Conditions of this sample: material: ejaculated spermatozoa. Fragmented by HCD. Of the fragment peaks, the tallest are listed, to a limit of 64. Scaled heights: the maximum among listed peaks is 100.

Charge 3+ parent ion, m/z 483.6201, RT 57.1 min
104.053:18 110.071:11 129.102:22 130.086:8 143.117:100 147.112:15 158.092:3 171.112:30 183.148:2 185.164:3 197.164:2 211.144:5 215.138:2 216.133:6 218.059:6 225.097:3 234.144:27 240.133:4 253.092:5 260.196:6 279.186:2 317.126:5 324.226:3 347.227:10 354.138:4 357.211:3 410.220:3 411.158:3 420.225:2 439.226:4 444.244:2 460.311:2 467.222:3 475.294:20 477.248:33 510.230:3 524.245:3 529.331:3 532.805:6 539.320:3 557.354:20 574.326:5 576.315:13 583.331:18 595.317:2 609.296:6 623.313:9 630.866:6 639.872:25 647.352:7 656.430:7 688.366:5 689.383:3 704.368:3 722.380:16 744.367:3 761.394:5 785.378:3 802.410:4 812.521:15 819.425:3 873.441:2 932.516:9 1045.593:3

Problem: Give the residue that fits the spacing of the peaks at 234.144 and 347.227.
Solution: The interval measures 113.083 and matches leucine or isoleucine (L/I), residue mass 113.084.

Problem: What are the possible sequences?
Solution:
  AVITDHGVVPLLSK: 99%

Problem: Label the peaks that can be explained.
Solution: immonium H at 110.07, y1-18 at 129.10, y1-17 at 130.09, a2 at 143.12, y1 at 147.11, b2 at 171.11, internal-PL-28 at 183.15, internal-PL at 211.14, internal-IT at 215.14, y2-18 at 216.13, internal-DH-28 at 225.10, y2 at 234.14, internal-DH at 253.09, y5^2+ at 279.19, internal-PLL at 324.23, y3 at 347.23, internal-TDH at 354.14, internal-TDHG at 411.16, y4 at 460.31, internal-ITDH at 467.22, y9^2+ at 475.29, y10^2+ at 532.81, y11-18^2+ at 574.33, y11^2+ at 583.33, y12-18^2+ at 630.87, y12^2+ at 639.87, y6 at 656.43, y8 at 812.52
Looks chimeric with: KIDSLMNAVGC[Carbamidomethyl]LK [z=3] - y2 at 260.20, b3 at 357.21, y3 at 420.23, b4 at 444.24, y4 at 477.25, y5 at 576.32, y6 at 647.35, b6 at 688.37, y7 at 761.39, b7 at 802.41, b8 at 873.44